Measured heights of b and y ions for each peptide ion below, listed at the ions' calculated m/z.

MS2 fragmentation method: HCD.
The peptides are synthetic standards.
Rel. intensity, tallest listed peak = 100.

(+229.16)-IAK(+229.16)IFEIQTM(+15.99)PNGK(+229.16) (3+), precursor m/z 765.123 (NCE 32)
322.70 14 y4 2+
343.25 10 b1
376.28 5 y1
396.22 5 y5 2+
433.30 10 y2
442.82 10 b4 2+
516.35 10 b5 2+
547.34 10 y3
580.88 43 b6 2+
637.42 33 b7 2+
644.39 100 y4
701.45 62 b8 2+
751.97 52 b9 2+
791.43 10 y5
825.49 33 b10 2+
892.48 14 y6
1020.53 5 y7
1160.74 10 b6
1273.83 10 b7
1401.89 5 b8

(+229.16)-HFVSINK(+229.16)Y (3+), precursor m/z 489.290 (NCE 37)
182.08 5 y1
184.12 4 b1 2+
257.65 14 b2 2+
307.19 6 b3 2+
350.70 16 b4 2+
367.23 100 b1
514.30 84 b2
539.34 36 y2
613.37 32 b3
653.38 75 y3
700.40 39 b4
766.47 12 y4
813.48 2 b5
853.50 26 y5

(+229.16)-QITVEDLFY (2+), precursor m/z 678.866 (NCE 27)
182.08 6 y1
329.15 23 y2
471.31 4 b2
572.36 8 b3
671.43 19 b4
800.47 8 b5
915.50 100 b6
1028.58 88 b7
1175.65 4 b8

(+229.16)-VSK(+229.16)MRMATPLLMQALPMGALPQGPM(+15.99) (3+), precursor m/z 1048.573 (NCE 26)
166.05 1 y1
263.11 25 y2
320.13 29 y3
448.19 2 y4
545.24 100 y5
658.32 7 y6
682.40 2 b8 2+
786.38 1 y8
787.47 1 b10 2+
844.01 4 b11 2+
909.53 3 b12 2+
973.56 5 b13 2+
1009.08 12 b14 2+
1014.47 12 y10
1065.62 48 b15 2+
1179.67 4 b17 2+
1208.18 3 b18 2+
1243.70 14 b19 2+
1300.24 50 b20 2+
1412.80 6 b22 2+
1441.31 3 b23 2+

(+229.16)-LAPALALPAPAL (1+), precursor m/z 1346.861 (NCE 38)
203.14 2 y2
300.19 30 y3
343.25 63 b1
371.23 3 y4
414.29 100 b2
468.28 4 y5
511.34 9 b3
581.37 3 y6
582.38 57 b4
695.47 81 b5
766.50 85 b6
879.59 22 b7
976.64 1 b8
1047.68 1 b9

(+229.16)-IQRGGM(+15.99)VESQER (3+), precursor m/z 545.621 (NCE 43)
175.12 100 y1
304.16 9 y2
314.21 17 b3 2+
342.72 2 b4 2+
343.25 27 b1
371.23 5 b5 2+
374.19 2 y6 2+
432.22 13 y3
444.75 8 b6 2+
471.31 23 b2
494.28 4 b7 2+
519.25 65 y4
558.81 12 b8 2+
602.32 7 b9 2+
648.29 66 y5
666.35 5 b10 2+
730.87 2 b11 2+
747.36 37 y6
1008.44 2 y9

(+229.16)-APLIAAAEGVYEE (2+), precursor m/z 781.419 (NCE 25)
148.06 7 y1
277.10 30 y2
301.21 7 b1
440.17 83 y3
511.34 10 b3
539.23 3 y4
596.26 10 y5
624.43 23 b4
695.47 30 b5
725.30 10 y6
766.50 53 b6
796.34 7 y7
837.54 40 b7
966.58 37 b8
1023.60 43 b9
1122.67 100 b10
1285.74 20 b11

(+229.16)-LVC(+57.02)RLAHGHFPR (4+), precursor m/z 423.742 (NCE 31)
175.12 64 y1
210.12 3 y3 2+
272.17 70 y2
278.65 57 y4 2+
307.16 43 y5 2+
343.25 21 b1
360.55 16 b7 3+
375.69 7 y6 2+
379.56 4 b8 3+
379.73 19 b4 2+
411.21 3 y7 2+
425.24 17 b9 3+
436.27 16 b5 2+
442.32 14 b2
450.57 3 y11 3+
467.75 5 y8 2+
471.79 58 b6 2+
474.27 4 b10 3+
506.62 3 b11 3+
540.32 67 b7 2+
556.30 24 y4
568.83 100 b8 2+
602.35 5 b3
613.32 26 y5
625.82 5 y10 2+
637.36 29 b9 2+
675.35 15 y11 2+
750.38 3 y6
942.58 8 b6

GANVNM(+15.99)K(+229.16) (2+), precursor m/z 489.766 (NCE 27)
129.07 4 b2
243.11 43 b3
342.18 21 b4
368.71 18 y4 2+
376.28 34 y1
425.74 25 y5 2+
456.22 4 b5
523.31 31 y2
603.26 4 b6
637.35 100 y3
736.42 14 y4

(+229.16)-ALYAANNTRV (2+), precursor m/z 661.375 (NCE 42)
118.09 1 y1
274.19 8 y2
301.21 100 b1
375.24 9 y3
414.29 58 b2
489.28 5 y4
577.35 46 b3
602.84 6 b9 2+
603.32 9 y5
648.39 48 b4
674.36 7 y6
719.43 27 b5
745.40 11 y7
833.47 14 b6
908.46 11 y8
947.51 5 b7
1021.54 13 y9